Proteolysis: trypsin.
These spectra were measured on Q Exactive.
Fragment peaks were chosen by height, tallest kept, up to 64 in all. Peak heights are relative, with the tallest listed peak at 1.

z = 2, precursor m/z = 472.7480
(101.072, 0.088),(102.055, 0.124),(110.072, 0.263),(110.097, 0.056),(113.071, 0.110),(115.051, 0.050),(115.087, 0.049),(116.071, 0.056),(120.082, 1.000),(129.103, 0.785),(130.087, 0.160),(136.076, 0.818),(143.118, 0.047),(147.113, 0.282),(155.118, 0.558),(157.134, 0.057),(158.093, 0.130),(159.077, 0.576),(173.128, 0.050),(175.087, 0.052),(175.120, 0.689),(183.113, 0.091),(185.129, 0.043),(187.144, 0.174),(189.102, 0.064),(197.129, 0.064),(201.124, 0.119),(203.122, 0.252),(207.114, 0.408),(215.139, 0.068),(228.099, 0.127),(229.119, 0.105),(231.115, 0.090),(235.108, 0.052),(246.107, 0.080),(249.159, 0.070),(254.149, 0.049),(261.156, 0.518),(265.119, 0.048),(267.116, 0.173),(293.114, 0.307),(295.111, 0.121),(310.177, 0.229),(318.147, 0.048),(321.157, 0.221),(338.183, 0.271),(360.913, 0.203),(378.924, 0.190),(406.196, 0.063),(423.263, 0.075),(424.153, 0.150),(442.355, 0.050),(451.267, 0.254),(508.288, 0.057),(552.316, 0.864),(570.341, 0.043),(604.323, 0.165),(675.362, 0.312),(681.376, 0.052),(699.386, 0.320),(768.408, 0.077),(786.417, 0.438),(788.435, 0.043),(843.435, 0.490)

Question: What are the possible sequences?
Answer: {"TGSFTLYR": "99%"}

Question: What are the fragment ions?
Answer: imm. F 120.082, imm. Y 136.076, y1-NH3 158.093, b2 159.077, y1 175.120, int. TL-CO 187.144, int. TL-H2O 197.129, int. SF-CO 207.114, int. TL 215.139, b3-H2O 228.099, int. SF 235.108, b3 246.107, y2-NH3 321.157, y2 338.183, y3 451.267, y4 552.316, y5-H2O 681.376, y5 699.386, y6-H2O 768.408, y6 786.417, y7 843.435

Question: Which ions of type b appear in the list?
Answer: b2 and b3.